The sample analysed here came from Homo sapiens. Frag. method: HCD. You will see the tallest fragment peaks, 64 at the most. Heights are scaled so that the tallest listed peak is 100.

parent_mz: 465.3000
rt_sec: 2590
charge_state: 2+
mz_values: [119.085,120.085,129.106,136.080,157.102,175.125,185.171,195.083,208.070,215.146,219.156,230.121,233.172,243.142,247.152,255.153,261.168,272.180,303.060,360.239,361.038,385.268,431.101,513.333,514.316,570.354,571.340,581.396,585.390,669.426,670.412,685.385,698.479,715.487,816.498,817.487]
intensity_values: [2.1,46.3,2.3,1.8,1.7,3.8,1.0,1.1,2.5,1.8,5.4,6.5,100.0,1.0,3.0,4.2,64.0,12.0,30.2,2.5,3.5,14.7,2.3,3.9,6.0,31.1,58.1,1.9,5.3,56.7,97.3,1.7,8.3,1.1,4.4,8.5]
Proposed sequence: IFVPIKGR
Estimated confidence: 40%
Also possible: IFVGKIPR (prob. 20%)
The fragments do not clearly separate these candidates.
Measured neutral mass: 928.585 Da
Ion assignments for the leading candidate: 360.239 = y3; 570.354 = b5; 816.498 = y7